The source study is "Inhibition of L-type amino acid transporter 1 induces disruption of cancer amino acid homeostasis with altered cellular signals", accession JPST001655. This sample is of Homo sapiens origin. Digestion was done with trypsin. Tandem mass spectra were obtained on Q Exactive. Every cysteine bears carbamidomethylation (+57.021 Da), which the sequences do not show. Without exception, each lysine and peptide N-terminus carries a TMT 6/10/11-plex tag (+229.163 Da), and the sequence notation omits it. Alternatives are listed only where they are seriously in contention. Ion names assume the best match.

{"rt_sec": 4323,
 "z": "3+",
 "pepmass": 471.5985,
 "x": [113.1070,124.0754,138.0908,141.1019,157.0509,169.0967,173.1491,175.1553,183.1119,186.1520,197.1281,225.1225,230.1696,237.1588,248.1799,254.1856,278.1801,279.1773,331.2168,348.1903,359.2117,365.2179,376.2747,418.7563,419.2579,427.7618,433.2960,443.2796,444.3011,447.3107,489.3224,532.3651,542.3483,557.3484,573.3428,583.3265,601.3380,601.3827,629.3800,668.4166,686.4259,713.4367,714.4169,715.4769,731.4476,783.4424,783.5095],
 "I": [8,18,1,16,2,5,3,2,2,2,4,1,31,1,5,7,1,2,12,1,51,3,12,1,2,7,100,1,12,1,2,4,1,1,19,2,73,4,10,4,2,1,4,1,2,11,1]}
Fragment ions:
* 433.2960 = y2
* 601.3380 = b3
* 359.2117 = b1
* 230.1696 = cleaved tag
* 573.3428 = a3
* 376.2747 = y1
* 331.2168 = a1
* 444.3011 = a2
* 783.4424 = b5-H3PO4
* 714.4169 = b4
* 601.3827 = y4-H3PO4
* 532.3651 = y3
* 686.4259 = a4
* 583.3265 = b3-H2O
Proposed sequence: ELEIS(ph)VGK (99%)
Formula: C54[13C]8H108N11[15N]2O21P
Monoisotopic mass: 1411.7729 Da
Error: +0.5 ppm
Intensity explained: 74%
Cleavages seen: 6 of 7
Protein: Histone acetyltransferase KAT6A (KAT6A, Q92794)
Protein positions: 808-815
Taxon: Homo sapiens
Measured neutral mass: 1411.774 Da
Residues whose order the peaks leave open: L2-E3